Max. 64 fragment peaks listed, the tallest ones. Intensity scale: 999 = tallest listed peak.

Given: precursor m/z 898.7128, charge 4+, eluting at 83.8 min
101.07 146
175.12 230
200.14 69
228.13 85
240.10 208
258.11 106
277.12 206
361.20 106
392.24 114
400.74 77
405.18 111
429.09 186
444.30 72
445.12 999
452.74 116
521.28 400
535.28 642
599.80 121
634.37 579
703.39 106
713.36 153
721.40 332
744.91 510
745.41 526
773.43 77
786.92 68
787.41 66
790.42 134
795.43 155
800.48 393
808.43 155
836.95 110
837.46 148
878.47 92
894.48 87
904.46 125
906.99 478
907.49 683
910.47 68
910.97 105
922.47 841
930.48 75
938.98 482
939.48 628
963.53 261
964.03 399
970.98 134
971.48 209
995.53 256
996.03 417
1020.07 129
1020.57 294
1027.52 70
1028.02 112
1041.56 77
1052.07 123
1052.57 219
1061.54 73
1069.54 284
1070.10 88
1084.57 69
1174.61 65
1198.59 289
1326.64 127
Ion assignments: 175.12 y1 +R, 444.30 y3 +LR, 800.48 y6 +VQE, 400.74 y6^2, 744.91 y12^2, 795.43 y13^2 +T, 970.98 y16^2 +GM(ox)M(ox), 1027.52 y17^2 +L, 392.24 b1 +(itraq8)-S, 521.28 b2 +E, 634.37 b3 +L, 721.40 b4 +S, 808.43 b5 +S, 922.47 b6 +N, 1069.54 b7 +F, 1198.59 b8 +E, 1326.64 b9 +Q, 1061.54 y8-NH3, 1174.61 y9-NH3, 786.92 y13-NH3^2, 938.98 y16-CH4SO^2, 995.53 y17-CH4SO^2, 703.39 b4-H2O, 790.42 b5-H2O, 904.46 b6-H2O, 894.48 a6, 1041.56 a7, 405.18 int. FEQ, 101.07 imm. Q, 745.41 y12^2+i, 787.41 y13-NH3^2+i, 939.48 y16-CH4SO^2+i, 971.48 y16^2+i, 996.03 y17-CH4SO^2+i, 1028.02 y17^2+i
Possible peptides:
1) (itraq8)-SELSSNFEQVILGM(ox)M(ox)TPTVLYDVQELRR (confidence 0.99)
Modified residues: an iTRAQ 8-plex tag on the N-terminus, oxidation on M14 and oxidation on M15
Molecular formula: C149[13C]7H255N40[15N]O51S2
Theoretical neutral mass: 3590.8267 Da
Bonds covered: 16 of 27
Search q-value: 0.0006

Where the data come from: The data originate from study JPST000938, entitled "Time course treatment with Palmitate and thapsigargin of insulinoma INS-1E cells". Taxon: Rattus rattus. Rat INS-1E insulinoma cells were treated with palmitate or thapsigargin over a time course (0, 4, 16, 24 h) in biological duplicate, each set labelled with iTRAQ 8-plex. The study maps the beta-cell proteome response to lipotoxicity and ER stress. Sample conditions: material: INS-1E insulinoma cells; strain: INS-1E. The protease here was trypsin. Data were collected with HCD fragmentation on LTQ Orbitrap Velos.